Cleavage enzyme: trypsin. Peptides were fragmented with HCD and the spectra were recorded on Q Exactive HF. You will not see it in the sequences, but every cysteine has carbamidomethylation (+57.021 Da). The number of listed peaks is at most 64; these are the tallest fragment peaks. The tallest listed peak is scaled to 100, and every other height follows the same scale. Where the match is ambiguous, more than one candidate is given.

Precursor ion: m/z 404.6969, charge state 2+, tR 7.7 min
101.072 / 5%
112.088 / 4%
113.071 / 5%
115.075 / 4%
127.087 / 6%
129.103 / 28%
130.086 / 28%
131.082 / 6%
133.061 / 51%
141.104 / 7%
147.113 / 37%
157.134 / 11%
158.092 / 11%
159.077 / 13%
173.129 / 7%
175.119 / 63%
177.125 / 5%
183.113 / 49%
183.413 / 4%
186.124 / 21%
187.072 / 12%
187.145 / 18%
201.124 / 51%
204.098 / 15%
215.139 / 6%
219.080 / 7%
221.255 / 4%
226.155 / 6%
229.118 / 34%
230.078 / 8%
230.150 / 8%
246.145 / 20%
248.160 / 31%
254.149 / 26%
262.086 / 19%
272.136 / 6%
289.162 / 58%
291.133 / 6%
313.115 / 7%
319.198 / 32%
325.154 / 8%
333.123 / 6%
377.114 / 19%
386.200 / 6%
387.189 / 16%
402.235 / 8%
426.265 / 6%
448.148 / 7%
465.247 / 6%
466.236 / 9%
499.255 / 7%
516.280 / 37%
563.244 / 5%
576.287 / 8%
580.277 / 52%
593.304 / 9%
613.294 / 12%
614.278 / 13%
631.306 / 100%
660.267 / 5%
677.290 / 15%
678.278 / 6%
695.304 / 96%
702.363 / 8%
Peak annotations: 147.113 y1, 248.160 y2, 466.236 y4, 580.277 y5, 695.304 y6, 229.118 b2, 129.103 y1-H2O, 130.086 y1-NH3, 230.150 y2-H2O, 402.235 y4-CH4SO, 516.280 y5-CH4SO, 631.306 y6-CH4SO, 677.290 y6-H2O, 678.278 y6-NH3, 325.154 b3-H2O, 201.124 a2, 333.123 int NAM(ox), 448.148 int DNAM(ox)
Proposed peptide: LDNAM(ox)TK
Probability correct: 0.98
Modifications: oxidation on M5 | Formula: C32H57N9O13S | Calculated monoisotopic mass: 807.3797 Da | Precursor error: -0.5 ppm | Matched intensity: 47% | Bonds covered: 5 of 6 | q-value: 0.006 | Order taken from the database: A4-M5